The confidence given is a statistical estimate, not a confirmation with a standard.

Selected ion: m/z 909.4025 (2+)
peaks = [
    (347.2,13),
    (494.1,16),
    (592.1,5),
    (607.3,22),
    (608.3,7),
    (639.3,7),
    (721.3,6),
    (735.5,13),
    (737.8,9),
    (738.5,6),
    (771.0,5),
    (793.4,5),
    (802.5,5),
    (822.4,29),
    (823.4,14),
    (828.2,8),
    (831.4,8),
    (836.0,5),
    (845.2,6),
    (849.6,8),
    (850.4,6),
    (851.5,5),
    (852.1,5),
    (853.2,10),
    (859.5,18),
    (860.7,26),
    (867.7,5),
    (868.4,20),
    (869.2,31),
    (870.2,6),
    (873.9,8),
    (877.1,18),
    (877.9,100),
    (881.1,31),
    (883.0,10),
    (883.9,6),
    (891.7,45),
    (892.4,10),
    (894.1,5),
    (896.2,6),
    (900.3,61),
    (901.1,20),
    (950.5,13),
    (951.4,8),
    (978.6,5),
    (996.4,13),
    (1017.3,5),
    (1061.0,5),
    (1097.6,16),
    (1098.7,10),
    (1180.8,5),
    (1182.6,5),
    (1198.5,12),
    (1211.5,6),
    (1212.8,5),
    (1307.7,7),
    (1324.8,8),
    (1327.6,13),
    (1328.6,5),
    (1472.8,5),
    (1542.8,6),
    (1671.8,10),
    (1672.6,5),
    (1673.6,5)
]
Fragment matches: 347.2 y3+ +AEK, 494.1 y4+ +M[Oxidation], 607.3 y5+ +L, 735.5 y6+ +Q, 822.4 y7+ +S, 950.5 y8+ +Q, 1097.6 y9+ +M[Oxidation], 1198.5 y10+ +T, 1327.6 y11+ +E, 737.8 y12++ +M[Oxidation], 802.5 y13++ +E, 853.2 y14++ +T, 721.3 b6+, 868.4 b7+ +M[Oxidation], 996.4 b8+ +Q, 1211.5 b10+ +SQ, 1324.8 b11+ +L, 1542.8 b13+ +M[Oxidation]A, 1671.8 b14+ +E, 793.4 y13-H2O++, 1307.7 b11-NH3+, 900.3 precursor-H2O++, 608.3 y5+ isotope, 823.4 y7+ isotope, 951.4 y8+ isotope, 1098.7 y9+ isotope, 1328.6 y11+ isotope, 1672.6 b14+ isotope
Possible peptides:
* LTEM[Oxidation]ETM[Oxidation]QSQLM[Oxidation]AEK (0.99)
PTMs: oxidation on M4, oxidation on M7 and oxidation on M12
Molecular formula: C72H124N18O30S3
Bonds covered: 14 of 14
Neutral mass: 1816.790 Da
Residues the ladder does not order: none

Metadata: Species listed for the study: Rattus norvegicus and Mus musculus. Expect fragment mass errors of up to 0.5 m/z.